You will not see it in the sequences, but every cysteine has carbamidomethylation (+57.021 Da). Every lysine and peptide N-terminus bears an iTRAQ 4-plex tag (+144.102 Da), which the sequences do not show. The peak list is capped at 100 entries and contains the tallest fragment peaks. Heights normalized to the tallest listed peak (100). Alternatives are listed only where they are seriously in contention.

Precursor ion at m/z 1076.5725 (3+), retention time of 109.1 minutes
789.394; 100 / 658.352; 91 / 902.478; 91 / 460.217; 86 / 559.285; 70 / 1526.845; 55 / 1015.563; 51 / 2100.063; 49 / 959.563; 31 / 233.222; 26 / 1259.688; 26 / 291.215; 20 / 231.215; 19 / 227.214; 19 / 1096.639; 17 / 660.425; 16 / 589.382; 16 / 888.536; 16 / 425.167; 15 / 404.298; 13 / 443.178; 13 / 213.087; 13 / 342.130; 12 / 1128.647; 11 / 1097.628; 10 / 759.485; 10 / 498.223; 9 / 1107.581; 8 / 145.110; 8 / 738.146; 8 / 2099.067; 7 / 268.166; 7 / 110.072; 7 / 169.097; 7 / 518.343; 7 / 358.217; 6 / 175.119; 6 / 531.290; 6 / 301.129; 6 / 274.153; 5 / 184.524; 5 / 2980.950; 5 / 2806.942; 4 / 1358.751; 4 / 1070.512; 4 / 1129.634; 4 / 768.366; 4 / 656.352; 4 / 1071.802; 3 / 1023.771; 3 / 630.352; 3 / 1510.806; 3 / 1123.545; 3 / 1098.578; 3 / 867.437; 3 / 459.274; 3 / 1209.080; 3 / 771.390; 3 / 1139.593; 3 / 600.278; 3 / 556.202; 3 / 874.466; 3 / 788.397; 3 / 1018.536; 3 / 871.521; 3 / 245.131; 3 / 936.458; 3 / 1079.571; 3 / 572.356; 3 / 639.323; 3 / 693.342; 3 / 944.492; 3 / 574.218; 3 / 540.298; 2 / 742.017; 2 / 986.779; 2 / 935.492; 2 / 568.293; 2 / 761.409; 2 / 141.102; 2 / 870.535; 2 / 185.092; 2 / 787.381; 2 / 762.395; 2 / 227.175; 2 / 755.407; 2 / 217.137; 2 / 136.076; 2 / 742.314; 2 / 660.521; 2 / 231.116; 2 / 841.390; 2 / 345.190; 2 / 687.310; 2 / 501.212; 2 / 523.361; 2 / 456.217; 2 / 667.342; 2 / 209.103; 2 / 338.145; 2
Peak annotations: y1 (291.215), y2 (404.298), y3 (518.343), y4 (589.382), y6 (759.485), y7 (888.536), y8 (959.563), y10 (1259.688), y10(2+) (630.352), y11 (1358.751), y13 (1526.845), y16(2+) (944.492), y18 (2100.063), b1 (274.153), b2 (345.190), b3 (460.217), b4 (559.285), b5 (658.352), b6 (789.394), b7 (902.478), b8 (1015.563), b9 (1128.647), y4-17 (572.356), y9-17(2+) (540.298), y13-17(2+) (755.407), y16-18(2+) (935.492), b6-18 (771.390), a4 (531.290), internal PA-28 (141.102), internal PA (169.097), internal PD-28 (185.092), internal HA (209.103), internal PD (213.087), internal ML-28 (217.137), internal LL (227.175), internal VM (231.116), internal ML (245.131), internal PAV (268.166), internal YH (301.129), internal HAE (338.145), internal PDE (342.130), internal MLL (358.217), internal PDET (443.178), internal YHAE (501.212), internal PDETM (574.218), internal PAVYHA (639.323), H immonium (110.072), Y immonium (136.076), cleaved tag (145.110)
Likeliest peptide: EADVVMLLLPDETMPAVYHAEVAANLK (99%)
Modified residues: only the fixed ones
Precursor mass error: +2.9 ppm
Intensity explained: 76%
Protein: Ketol-acid reductoisomerase (NADP(+)) (ilvC, Q5F7E5)
Precursor neutral mass: 3226.696 Da
Stretches of unproven order: P10-D11, E12-M14, P15-A16, Y18-H19, V22-A23

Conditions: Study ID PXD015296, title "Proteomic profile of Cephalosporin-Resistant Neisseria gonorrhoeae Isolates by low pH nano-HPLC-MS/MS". The origin of the sample is Neisseria gonorrhoeae. The sample: material: cells; medium: GC agar; time: 20 h growth; extract: whole-cell lysate, tryptic peptides; itraq channels: reference strain ATCC 49226 (114) and three cephalosporin-resistant clinical isolates (115, 116, 117). Digestion of the proteins employed trypsin. MS used: Q Exactive.